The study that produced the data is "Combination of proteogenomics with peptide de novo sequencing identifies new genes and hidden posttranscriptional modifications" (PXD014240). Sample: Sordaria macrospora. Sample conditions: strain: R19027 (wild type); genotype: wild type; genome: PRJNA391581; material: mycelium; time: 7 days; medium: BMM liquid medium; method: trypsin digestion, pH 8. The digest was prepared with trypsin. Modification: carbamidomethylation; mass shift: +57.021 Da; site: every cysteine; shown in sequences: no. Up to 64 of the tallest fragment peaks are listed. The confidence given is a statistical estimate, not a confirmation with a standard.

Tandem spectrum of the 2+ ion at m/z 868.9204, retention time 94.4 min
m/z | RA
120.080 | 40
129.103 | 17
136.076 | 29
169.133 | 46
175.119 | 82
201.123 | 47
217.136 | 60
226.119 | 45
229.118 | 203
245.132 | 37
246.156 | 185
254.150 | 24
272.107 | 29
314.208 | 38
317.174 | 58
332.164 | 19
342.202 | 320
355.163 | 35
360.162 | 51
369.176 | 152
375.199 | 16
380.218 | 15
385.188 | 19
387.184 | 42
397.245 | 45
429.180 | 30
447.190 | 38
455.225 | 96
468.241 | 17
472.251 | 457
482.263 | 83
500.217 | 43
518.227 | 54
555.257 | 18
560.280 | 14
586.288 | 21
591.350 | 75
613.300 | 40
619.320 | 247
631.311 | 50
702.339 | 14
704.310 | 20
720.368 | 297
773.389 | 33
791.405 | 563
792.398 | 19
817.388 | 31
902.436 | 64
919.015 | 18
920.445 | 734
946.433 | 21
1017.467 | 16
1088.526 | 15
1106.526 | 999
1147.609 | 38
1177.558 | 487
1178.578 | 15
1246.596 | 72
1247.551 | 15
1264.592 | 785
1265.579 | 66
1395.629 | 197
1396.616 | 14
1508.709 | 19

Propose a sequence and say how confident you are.
LDLMSAWEATFPEAR [0.99]

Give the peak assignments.
120.080 (immonium F) | 175.119 (y1) | 201.123 (a2) | 217.136 (int LM-CO) | 229.118 (b2) | 245.132 (int LM) | 246.156 (y2) | 314.208 (a3) | 332.164 (int LMS) | 342.202 (b3) | 375.199 (y3) | 447.190 (int DLMS) | 455.225 (b4-H2O) | 472.251 (y4) | 560.280 (b5) | 613.300 (b6-H2O) | 619.320 (y5) | 631.311 (b6) | 720.368 (y6) | 773.389 (y7-H2O) | 791.405 (y7) | 817.388 (b7) | 902.436 (y8-H2O) | 920.445 (y8) | 946.433 (b8) | 1017.467 (b9) | 1088.526 (y9-H2O) | 1106.526 (y9) | 1177.558 (y10) | 1246.596 (y11-H2O) | 1264.592 (y11) | 1265.579 (b11) | 1395.629 (y12) | 1508.709 (y13)

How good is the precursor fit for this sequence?
The expected m/z is 868.9193, making the error +1.3 ppm.